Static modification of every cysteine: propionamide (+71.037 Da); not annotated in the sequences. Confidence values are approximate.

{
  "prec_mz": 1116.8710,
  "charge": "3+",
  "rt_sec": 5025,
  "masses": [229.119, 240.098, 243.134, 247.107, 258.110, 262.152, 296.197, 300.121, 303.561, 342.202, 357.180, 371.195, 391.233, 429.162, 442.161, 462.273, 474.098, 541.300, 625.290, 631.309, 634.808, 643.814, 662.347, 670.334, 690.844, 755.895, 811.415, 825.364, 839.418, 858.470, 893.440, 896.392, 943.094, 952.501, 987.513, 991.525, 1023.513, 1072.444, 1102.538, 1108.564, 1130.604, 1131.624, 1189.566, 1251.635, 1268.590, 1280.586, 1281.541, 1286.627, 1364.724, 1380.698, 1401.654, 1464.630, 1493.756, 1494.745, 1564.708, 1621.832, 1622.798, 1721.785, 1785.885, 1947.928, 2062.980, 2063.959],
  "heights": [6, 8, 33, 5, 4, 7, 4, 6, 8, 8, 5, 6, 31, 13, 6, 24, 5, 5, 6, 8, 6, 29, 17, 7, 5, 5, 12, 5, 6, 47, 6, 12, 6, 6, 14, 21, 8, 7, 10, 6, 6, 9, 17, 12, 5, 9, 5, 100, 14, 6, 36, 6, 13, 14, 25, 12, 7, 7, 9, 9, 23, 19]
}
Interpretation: IEVEQALAHPYLEQYYDPSDEPVAEAPFK 99%
Matched intensity: 73%; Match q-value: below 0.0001; From protein: Mitogen-activated protein kinase 1 (MAPK1, P46196); Protein positions: 302-330; Measured neutral mass: 3347.591 Da; Order not fixed by the main ion series: I1-E2, E4-A6, L7-H9, P10-Y11, P22-V23, A24-E25, P27-K29
Ion assignments:
229.119  internal EV
240.098  internal EQ-H2O
243.134  b2
258.110  internal EQ
300.121  internal DPS
342.202  b3
371.195  internal LEQ
391.233  y3
429.162  internal PSDE
442.161  internal YYD
462.273  y4
631.309  internal PYLEQ
634.808  y12-H2O++
643.814  y12++
662.347  y6
670.334  b6
811.415  b14++
858.470  y8
987.513  y9
991.525  b9
1102.538  y10
1189.566  y11
1251.635  b11
1268.590  y12-H2O
1286.627  y12
1364.724  b12
1401.654  y13
1493.756  b13
1564.708  y14
1621.832  b14
1947.928  b16
2062.980  b17

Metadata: The analysed material came from Bos taurus. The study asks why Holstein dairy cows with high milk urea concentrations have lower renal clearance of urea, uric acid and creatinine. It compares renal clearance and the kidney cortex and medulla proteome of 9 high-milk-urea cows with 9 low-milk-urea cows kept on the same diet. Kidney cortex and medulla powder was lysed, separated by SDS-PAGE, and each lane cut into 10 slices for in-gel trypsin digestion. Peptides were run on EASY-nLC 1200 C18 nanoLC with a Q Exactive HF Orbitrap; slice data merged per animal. Sample conditions: strain: German Holstein; material: kidney cortex and medulla; medium: total mixed ration, 15% crude protein. Enzyme used for proteolysis: trypsin. The mass spectrometer was Q Exactive HF.